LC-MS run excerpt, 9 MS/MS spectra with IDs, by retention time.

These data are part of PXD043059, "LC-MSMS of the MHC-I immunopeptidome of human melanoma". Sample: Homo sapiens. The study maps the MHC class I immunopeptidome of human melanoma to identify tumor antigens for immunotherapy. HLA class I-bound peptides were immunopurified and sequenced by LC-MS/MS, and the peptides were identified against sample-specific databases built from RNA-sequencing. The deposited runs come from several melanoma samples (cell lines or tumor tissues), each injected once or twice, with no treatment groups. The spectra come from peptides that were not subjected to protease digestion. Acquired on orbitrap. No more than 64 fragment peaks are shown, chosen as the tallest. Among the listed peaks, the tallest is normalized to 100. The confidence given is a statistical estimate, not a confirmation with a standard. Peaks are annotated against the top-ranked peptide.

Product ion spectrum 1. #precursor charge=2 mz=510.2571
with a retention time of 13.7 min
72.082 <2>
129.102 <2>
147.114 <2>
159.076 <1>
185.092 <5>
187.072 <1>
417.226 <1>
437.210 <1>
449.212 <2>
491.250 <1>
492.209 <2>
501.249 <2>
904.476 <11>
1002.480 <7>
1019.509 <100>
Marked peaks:
491.25	y4
417.23	y7(2+)
904.48	y8
187.07	b2
159.08	a2
501.25	precursor-H2O(2+)
1019.51	precursor
72.08	Imm-V
Leading candidate: DAVKDCRGR, good, 90%
Theoretical neutral mass: 1018.4978 Da | Cleavages seen: 3 of 8 | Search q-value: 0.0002 | Organism: Homo sapiens

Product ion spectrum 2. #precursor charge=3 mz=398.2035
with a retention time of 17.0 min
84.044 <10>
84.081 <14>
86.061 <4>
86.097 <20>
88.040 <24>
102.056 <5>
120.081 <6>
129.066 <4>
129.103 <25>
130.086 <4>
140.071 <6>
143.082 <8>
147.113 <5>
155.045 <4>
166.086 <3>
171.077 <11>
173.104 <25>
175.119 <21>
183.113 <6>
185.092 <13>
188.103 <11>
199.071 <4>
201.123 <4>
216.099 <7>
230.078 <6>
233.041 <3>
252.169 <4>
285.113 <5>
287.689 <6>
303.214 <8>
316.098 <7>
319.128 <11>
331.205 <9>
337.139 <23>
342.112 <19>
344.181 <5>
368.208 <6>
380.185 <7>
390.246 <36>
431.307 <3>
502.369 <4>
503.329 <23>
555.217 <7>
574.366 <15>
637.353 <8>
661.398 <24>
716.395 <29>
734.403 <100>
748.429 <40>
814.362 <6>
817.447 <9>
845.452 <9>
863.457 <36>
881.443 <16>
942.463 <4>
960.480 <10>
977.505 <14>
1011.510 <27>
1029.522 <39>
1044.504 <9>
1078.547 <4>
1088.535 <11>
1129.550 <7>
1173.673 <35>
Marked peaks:
175.12	y1
303.21	y2
390.25	y3
503.33	y4
252.17	y4(2+)
574.37	y5
287.69	y5(2+)
661.40	y6
331.21	y6(2+)
748.43	y7
863.46	y8
977.51	y9
1078.55	y10
216.10	b2
845.45	y8-H2O
960.48	y9-NH3
199.07	b2-NH3
188.10	a2
84.08	Imm-K-NH3
86.10	Imm-L/I
88.04	Imm-D
Leading candidate: NTNDSSALSKR, firm, 99%
Theoretical neutral mass: 1191.5844 Da | Cleavages seen: 10 of 10 | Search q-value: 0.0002 | Organism: Homo sapiens

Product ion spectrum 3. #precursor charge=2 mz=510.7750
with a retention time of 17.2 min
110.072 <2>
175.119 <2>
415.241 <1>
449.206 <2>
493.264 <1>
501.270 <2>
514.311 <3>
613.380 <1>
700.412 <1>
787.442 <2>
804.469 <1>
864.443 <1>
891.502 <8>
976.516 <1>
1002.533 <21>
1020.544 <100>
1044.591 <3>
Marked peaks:
175.12	y1
804.47	y7
891.50	y8
415.24	y3-NH3
514.31	y4-NH3
613.38	y5-NH3
700.41	y6-NH3
787.44	y7-NH3
1020.54	precursor
Leading candidate: ESSSVVRTR, good, 90%
Theoretical neutral mass: 1019.5360 Da | Cleavages seen: 3 of 8 | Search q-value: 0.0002 | Organism: Homo sapiens

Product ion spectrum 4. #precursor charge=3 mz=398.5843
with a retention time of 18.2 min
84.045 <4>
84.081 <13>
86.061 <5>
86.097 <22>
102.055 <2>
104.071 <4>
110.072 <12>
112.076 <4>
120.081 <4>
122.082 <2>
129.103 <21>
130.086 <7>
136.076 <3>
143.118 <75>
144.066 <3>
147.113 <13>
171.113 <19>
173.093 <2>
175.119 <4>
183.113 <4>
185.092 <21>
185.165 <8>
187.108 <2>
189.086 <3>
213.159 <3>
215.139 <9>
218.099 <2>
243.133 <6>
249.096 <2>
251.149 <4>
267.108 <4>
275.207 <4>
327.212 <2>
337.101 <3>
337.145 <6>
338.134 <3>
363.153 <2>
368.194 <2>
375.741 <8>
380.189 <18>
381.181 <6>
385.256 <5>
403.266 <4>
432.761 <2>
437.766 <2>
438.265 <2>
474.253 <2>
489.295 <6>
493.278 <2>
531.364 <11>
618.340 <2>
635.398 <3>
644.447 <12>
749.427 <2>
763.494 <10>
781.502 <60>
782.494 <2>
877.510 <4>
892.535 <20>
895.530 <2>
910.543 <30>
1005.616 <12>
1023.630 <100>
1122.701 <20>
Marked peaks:
147.11	y1
275.21	y2
403.27	y3
531.36	y4
644.45	y5
781.50	y6
910.54	y7
1023.63	y8
1122.70	y9
171.11	b2
129.10	y1-H2O
130.09	y1-NH3
385.26	y3-H2O
892.54	y7-H2O
1005.62	y8-H2O
143.12	a2
185.17	int VI-CO
213.16	int VI
215.14	int IE-CO
243.13	int IE
249.10	int EH-H2O
251.15	int HL
267.11	int EH
493.28	int IEHL
84.05	Imm-E-H2O
84.08	Imm-K-NH3
86.10	Imm-L/I
102.06	Imm-E
110.07	Imm-H
Leading candidate: AVIEHLKQKK, firm, 99%
Theoretical neutral mass: 1192.7292 Da | Cleavages seen: 9 of 9 | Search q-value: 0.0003 | Organism: Homo sapiens

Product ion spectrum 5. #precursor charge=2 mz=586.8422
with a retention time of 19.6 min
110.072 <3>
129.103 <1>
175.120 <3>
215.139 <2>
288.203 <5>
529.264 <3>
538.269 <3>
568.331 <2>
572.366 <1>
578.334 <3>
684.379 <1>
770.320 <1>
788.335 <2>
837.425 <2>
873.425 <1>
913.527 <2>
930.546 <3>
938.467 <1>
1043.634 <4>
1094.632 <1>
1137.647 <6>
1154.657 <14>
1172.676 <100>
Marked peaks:
175.12	y1
288.20	y2
572.37	y4
930.55	y7
1043.63	y8
684.38	y5-NH3
913.53	y7-NH3
215.14	a2
578.33	precursor-NH3(2+)
1172.68	precursor
Leading candidate: EITKEQRLR, good, 90%
Theoretical neutral mass: 1171.6673 Da | Cleavages seen: 5 of 8 | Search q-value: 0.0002 | Organism: Homo sapiens

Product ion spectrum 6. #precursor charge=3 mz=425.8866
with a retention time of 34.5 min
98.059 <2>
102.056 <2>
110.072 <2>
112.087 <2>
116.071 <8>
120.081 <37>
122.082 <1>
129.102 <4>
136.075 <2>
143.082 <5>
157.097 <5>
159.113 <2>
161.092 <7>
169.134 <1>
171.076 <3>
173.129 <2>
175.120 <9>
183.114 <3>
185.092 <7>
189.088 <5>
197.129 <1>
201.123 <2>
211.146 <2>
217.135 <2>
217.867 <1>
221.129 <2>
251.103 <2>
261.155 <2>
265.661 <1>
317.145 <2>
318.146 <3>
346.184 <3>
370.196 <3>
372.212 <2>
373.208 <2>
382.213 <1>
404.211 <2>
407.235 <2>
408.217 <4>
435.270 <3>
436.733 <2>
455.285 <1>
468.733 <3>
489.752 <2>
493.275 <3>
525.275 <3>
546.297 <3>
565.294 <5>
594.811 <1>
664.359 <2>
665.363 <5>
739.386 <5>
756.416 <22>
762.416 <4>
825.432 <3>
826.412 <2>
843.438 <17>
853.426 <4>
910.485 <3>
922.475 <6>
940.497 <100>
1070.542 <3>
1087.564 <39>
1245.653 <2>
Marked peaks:
175.12	y1
265.66	y4(2+)
756.42	y6
843.44	y7
940.50	y8
1087.56	y9
594.81	y10(2+)
189.09	b2
739.39	y6-NH3
370.20	y6-NH3(2+)
825.43	y7-H2O
826.41	y7-NH3
922.48	y8-H2O
1070.54	y9-NH3
171.08	b2-H2O
318.15	b3-H2O
161.09	a2
157.10	int PS-CO
185.09	int PS
102.06	Imm-E
112.09	Imm-R-NH3
120.08	Imm-F
Leading candidate: STFPSPEAQRR, firm, 99%
Theoretical neutral mass: 1274.6367 Da | Cleavages seen: 7 of 10 | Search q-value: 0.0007 | Organism: Homo sapiens

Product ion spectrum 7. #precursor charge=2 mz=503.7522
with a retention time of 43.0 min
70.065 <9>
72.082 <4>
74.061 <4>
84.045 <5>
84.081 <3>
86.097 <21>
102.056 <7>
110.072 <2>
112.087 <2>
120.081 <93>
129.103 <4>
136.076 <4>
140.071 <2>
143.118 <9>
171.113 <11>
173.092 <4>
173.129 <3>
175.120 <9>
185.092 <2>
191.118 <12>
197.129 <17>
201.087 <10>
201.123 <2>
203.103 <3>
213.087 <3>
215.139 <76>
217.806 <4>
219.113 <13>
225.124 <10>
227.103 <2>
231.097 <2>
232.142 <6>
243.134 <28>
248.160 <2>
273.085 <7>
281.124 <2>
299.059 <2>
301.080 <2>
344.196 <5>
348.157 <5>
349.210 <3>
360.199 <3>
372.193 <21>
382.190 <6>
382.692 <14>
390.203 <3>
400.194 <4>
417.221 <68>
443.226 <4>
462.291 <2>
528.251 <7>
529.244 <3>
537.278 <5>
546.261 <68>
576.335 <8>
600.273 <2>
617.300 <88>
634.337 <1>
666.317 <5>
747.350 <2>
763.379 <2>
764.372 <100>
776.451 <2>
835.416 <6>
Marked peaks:
175.12	y1
232.14	y2
360.20	y3
417.22	y4
546.26	y5
617.30	y6
764.37	y7
382.69	y7(2+)
243.13	b2
390.20	b3
400.19	y4-NH3
528.25	y5-H2O
529.24	y5-NH3
600.27	y6-NH3
747.35	y7-NH3
225.12	b2-H2O
372.19	b3-H2O
443.23	b4-H2O
102.06	a1
215.14	a2
173.09	int AE-CO
191.12	int FA-CO
201.09	int AE
219.11	int FA
348.16	int FAE
84.05	Imm-E-H2O
86.10	Imm-L/I
112.09	Imm-R-NH3
120.08	Imm-F
Leading candidate: ELFAEGQGR, firm, 99%
Theoretical neutral mass: 1005.4880 Da | Cleavages seen: 7 of 8 | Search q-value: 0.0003 | Organism: Homo sapiens

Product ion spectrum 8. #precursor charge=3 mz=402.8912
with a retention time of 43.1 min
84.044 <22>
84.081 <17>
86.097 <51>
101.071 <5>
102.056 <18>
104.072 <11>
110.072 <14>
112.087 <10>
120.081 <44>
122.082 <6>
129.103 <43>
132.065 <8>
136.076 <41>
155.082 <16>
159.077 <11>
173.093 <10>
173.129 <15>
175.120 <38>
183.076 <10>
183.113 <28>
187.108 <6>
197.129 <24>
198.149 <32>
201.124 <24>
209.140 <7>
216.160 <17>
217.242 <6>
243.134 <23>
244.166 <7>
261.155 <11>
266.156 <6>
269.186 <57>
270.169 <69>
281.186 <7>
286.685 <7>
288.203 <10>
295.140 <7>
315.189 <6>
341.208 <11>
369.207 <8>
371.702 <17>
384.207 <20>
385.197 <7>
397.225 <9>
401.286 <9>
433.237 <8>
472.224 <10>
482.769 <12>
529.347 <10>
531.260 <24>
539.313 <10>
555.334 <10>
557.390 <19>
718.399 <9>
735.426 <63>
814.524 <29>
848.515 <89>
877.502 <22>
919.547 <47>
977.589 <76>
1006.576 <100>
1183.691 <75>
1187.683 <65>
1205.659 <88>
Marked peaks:
175.12	y1
288.20	y2
286.69	y5(2+)
735.43	y6
848.52	y7
919.55	y8
1006.58	y9
539.31	y10(2+)
555.33	y5-NH3
718.40	y6-NH3
183.08	b2-H2O
102.06	a1
173.09	a2
84.04	Imm-E-H2O
86.10	Imm-L/I
112.09	Imm-R-NH3
136.08	Imm-Y
Leading candidate: EASALYGRALR, firm, 99%
Theoretical neutral mass: 1205.6517 Da | Cleavages seen: 8 of 10 | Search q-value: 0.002 | Organism: Homo sapiens

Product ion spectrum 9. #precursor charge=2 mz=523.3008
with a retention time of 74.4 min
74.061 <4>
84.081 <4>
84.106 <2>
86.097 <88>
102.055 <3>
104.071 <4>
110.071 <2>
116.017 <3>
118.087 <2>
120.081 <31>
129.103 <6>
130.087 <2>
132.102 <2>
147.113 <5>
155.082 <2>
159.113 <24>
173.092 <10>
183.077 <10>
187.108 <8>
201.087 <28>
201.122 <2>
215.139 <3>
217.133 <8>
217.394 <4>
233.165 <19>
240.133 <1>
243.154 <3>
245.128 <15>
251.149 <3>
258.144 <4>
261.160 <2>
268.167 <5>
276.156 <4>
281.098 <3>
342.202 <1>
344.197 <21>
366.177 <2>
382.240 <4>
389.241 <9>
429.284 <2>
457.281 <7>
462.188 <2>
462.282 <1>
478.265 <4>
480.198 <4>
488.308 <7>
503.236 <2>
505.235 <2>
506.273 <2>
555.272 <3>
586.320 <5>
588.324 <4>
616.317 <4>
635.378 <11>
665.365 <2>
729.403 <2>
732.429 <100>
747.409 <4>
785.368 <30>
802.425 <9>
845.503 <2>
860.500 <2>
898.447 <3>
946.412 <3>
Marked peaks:
147.11	y1
276.16	y2
389.24	y3
488.31	y4
635.38	y5
732.43	y6
201.09	b2
129.10	y1-H2O
130.09	y1-NH3
258.14	y2-H2O
183.08	b2-H2O
102.06	a1
173.09	a2
217.13	int PF-CO
245.13	int PF
342.20	int VIE
344.20	int PFV
457.28	int IPFV
586.32	int PFVIE
84.08	Imm-K-NH3
86.10	Imm-L/I
120.08	Imm-F
Leading candidate: EAIPFVIEK, firm, 99%
Theoretical neutral mass: 1044.5855 Da | Cleavages seen: 7 of 8 | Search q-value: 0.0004 | Organism: Homo sapiens